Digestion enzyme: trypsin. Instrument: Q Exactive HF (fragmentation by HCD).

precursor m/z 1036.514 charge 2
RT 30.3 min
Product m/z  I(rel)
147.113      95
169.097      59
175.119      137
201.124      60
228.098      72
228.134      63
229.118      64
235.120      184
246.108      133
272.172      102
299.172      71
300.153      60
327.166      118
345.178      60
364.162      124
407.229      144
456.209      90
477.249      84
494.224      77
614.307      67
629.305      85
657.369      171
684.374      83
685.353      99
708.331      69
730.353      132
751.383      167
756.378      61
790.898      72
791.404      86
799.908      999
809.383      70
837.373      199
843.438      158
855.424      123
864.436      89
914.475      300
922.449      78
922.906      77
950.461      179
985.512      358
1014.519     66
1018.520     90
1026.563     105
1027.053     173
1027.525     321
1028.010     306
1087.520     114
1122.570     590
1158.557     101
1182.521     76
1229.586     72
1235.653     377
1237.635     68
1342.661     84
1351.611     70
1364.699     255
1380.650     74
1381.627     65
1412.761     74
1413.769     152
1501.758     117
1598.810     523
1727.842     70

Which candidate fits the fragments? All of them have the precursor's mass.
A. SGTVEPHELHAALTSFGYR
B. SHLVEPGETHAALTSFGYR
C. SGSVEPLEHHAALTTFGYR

The answer is A.

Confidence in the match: 0.99
Ions assigned: 175.119 (y(1)), 201.124 (internal TV), 228.098 (b(3)-H2O), 229.118 (internal VE), 235.120 (internal PH), 246.108 (b(3)), 327.166 (b(4)-H2O), 345.178 (b(4)), 364.162 (internal EPH), 456.209 (b(5)-H2O), 477.249 (internal PHEL), 614.307 (internal PHELH), 629.305 (y(5)), 708.331 (b(7)), 730.353 (y(6)), 751.383 (y(13)^2), 790.898 (y(14)-H2O^2), 791.404 (y(14)-H2O^2 iso1), 799.908 (y(14)^2), 809.383 (a(8)), 837.373 (b(8)), 843.438 (y(7)), 855.424 (y(15)-H2O^2), 864.436 (y(15)^2), 914.475 (y(8)), 950.461 (b(9)), 985.512 (y(9)), 1028.010 (parent-NH3^2), 1087.520 (b(10)), 1122.570 (y(10)), 1158.557 (b(11)), 1229.586 (b(12)), 1235.653 (y(11)), 1364.699 (y(12)), 1501.758 (y(13)), 1598.810 (y(14)), 1727.842 (y(15))